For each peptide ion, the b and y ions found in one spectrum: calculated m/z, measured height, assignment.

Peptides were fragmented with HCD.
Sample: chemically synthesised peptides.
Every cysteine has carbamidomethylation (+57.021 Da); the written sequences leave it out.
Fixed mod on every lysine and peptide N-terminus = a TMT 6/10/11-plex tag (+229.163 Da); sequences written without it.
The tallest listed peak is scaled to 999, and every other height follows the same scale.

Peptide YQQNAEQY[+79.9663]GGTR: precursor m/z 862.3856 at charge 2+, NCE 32
mz[393.234]=999 <b1>
mz[521.292]=689 <b2>
mz[175.119]=669 <y1>
mz[963.473]=599 <b6>
mz[649.351]=440 <b3>
mz[834.431]=440 <b5>
mz[763.394]=420 <b4>
mz[961.378]=410 <y8>
mz[761.298]=340 <y6>
mz[390.210]=270 <y4>
mz[1075.420]=270 <y9>
mz[1091.532]=220 <b7>
mz[1549.652]=200 <b11>
mz[276.167]=190 <y2>
mz[633.239]=170 <y5>
mz[1334.562]=150 <b8>
mz[333.188]=110 <y3>
mz[890.340]=110 <y7>
mz[1448.604]=70 <b10>
mz[1331.538]=60 <y11>

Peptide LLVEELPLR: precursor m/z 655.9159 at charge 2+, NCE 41
mz[813.492]=999 <b5>
mz[175.119]=689 <y1>
mz[343.254]=599 <b1>
mz[498.340]=569 <y4>
mz[684.449]=559 <b4>
mz[456.338]=509 <b2>
mz[555.407]=380 <b3>
mz[968.578]=370 <y8>
mz[385.256]=280 <y3>
mz[926.576]=280 <b6>
mz[627.382]=260 <y5>
mz[855.493]=230 <y7>
mz[756.425]=140 <y6>
mz[288.203]=30 <y2>
mz[1023.629]=10 <b7>

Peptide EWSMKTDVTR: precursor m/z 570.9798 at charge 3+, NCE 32
mz[668.852]=999 <b7 2+>
mz[375.235]=500 <y3>
mz[175.119]=426 <y1>
mz[768.910]=222 <b9 2+>
mz[676.863]=204 <y9 2+>
mz[359.213]=166 <b1>
mz[718.386]=166 <b8 2+>
mz[560.815]=130 <b5 2+>
mz[545.292]=55 <b2>
mz[583.824]=55 <y8 2+>
mz[632.324]=55 <b3>
mz[540.308]=37 <y7 2+>
mz[591.310]=37 <y5>
mz[611.339]=37 <b6 2+>
mz[276.167]=19 <y2>
mz[490.262]=19 <y4>
mz[763.365]=19 <b4>

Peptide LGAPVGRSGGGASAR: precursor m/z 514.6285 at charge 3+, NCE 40
mz[471.313]=999 <b3>
mz[175.119]=749 <y1>
mz[662.322]=430 <y8>
mz[600.316]=280 <y14 2+>
mz[575.290]=250 <y7>
mz[648.865]=250 <b13 2+>
mz[400.276]=210 <b2>
mz[684.383]=170 <b14 2+>
mz[343.254]=160 <b1>
mz[605.349]=160 <b12 2+>
mz[536.286]=140 <y12 2+>
mz[667.434]=130 <b5>
mz[569.830]=120 <b11 2+>
mz[518.268]=110 <y6>
mz[440.782]=90 <b7 2+>
mz[461.247]=60 <y5>
mz[724.456]=60 <b6>
mz[246.156]=50 <y2>
mz[333.188]=50 <y3>
mz[568.366]=50 <b4>
mz[404.225]=40 <y4>
mz[571.805]=40 <y13 2+>
mz[438.226]=30 <y10 2+>
mz[409.715]=20 <y9 2+>
mz[484.298]=20 <b8 2+>
mz[487.760]=20 <y11 2+>
mz[541.319]=20 <b10 2+>
mz[818.423]=20 <y9>

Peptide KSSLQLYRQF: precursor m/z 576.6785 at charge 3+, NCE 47
mz[501.821]=999 <b5 2+>
mz[381.250]=789 <b3 2+>
mz[437.792]=589 <b4 2+>
mz[166.086]=250 <y1>
mz[337.734]=160 <b2 2+>
mz[294.218]=110 <b1 2+>
mz[558.363]=100 <b6 2+>
mz[450.246]=80 <y3>
mz[613.309]=80 <y4>
mz[294.145]=70 <y2>
mz[874.576]=70 <b4>
mz[1002.635]=70 <b5>
mz[587.428]=60 <b1>
mz[726.393]=60 <y5>
mz[761.492]=60 <b3>
mz[854.452]=50 <y6>
mz[639.895]=40 <b7 2+>
mz[967.536]=40 <y7>
mz[484.272]=30 <y7 2+>
mz[674.460]=30 <b2>
mz[1054.568]=20 <y8>